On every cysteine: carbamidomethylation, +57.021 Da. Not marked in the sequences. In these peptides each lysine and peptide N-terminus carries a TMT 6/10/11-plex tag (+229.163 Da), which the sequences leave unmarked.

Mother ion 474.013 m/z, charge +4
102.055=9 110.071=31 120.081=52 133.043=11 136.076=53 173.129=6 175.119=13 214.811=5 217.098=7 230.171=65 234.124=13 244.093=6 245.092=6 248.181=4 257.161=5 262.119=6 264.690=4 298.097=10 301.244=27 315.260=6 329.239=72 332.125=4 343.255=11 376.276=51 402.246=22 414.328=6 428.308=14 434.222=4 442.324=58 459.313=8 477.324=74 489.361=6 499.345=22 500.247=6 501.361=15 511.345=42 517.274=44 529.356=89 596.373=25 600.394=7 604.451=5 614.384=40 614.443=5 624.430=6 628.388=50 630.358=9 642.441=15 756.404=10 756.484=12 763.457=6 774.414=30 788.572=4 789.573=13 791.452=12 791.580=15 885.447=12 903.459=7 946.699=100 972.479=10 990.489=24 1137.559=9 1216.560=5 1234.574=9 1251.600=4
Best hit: VLSLNFSECHTK
Conf.: very high, 99%
Mods: only the fixed ones
Theoretical neutral mass: 1892.0232 Da
From protein: Ras GTPase-activating protein-binding protein 2 (G3BP2, Q9UN86)
Residues: 65-76
Observed mass: 1892.023 Da
Peaks accounted for:
376.276  y1
477.324  y2
614.384  y3
774.414  y4
903.459  y5
990.489  y6
1137.559  y7
1251.600  y8
329.239  b1
442.324  b2
529.356  b3
642.441  b4
756.484  b5
459.313  y2-H2O
596.373  y3-H2O
756.404  y4-H2O
885.447  y5-H2O
972.479  y6-H2O
1234.574  y8-NH3
511.345  b3-H2O
624.430  b4-H2O
301.244  a1
414.328  a2
501.361  a3
614.443  a4
234.124  internal NF-CO
262.119  internal NF
298.097  internal CH
102.055  imm E
110.071  imm H
120.081  imm F
133.043  imm C(cam)
230.171  tag ion

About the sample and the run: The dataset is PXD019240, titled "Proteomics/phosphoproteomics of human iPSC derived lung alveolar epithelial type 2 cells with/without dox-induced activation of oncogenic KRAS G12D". Biological source: Homo sapiens. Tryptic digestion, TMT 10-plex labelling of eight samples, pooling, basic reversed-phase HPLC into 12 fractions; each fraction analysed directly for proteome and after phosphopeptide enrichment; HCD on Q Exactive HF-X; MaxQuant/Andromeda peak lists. Sample conditions: strain: iPSC line with NKX2-1 GFP and SFTPC tdTomato reporters; material: iPSC-derived alveolar epithelial type 2 cells; genotype: doxycycline-inducible KRAS G12D in AAVS1; extract: whole proteome; tmt mix: doxycycline vs vehicle. Proteolytic enzyme: trypsin. What were the spectra measured on? Q Exactive HF-X. Charge deconvolution was applied to those fragments whose charge was readable.